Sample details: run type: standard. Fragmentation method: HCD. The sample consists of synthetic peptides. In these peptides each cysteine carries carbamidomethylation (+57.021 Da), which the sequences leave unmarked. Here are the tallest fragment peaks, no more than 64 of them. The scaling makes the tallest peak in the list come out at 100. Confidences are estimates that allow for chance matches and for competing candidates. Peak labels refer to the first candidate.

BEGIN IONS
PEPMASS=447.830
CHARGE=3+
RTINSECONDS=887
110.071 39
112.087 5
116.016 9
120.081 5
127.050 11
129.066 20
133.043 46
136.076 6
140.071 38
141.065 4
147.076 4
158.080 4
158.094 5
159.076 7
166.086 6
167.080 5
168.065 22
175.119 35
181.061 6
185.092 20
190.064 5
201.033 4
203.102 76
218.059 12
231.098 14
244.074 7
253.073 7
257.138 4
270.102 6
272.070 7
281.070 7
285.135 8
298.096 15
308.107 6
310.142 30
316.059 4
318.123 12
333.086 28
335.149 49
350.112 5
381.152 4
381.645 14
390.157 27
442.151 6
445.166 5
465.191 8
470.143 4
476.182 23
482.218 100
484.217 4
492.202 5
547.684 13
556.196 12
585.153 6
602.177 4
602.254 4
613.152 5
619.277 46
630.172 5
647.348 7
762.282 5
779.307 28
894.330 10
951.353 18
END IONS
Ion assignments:
m/z 175.119: y1 +R
m/z 335.149: y2 +C
m/z 482.218: y3 +F
m/z 619.277: y4 +H
m/z 310.142: y4^2+
m/z 779.307: y5 +C
m/z 390.157: y5^2+
m/z 894.330: y6 +D
m/z 951.353: y7 +G
m/z 476.182: y7^2+
m/z 556.196: y8^2+ +C
m/z 231.098: b2 +TE
m/z 158.094: y1-17
m/z 318.123: y2-17
m/z 465.191: y3-17
m/z 602.254: y4-17
m/z 762.282: y5-17
m/z 381.645: y5-17^2+
m/z 547.684: y8-17^2+
m/z 203.102: a2
m/z 442.151: parent-17^3+
m/z 190.064: CG-28 internal
m/z 218.059: CG internal
m/z 257.138: HF-28 internal
m/z 270.102: CH-28 internal
m/z 285.135: HF internal
m/z 298.096: CH internal
m/z 308.107: FC internal
m/z 333.086: CGD internal
m/z 445.166: CHF internal
m/z 470.143: GDCH internal
m/z 110.071: H immonium
m/z 112.087: R-17 immonium
m/z 120.081: F immonium
m/z 133.043: C(cam) immonium
Interpretation: TECGDCHFCR
Conf.: 0.99
Calculated monoisotopic mass: 1340.4696 Da
Order not fixed by the main ion series: T1-E2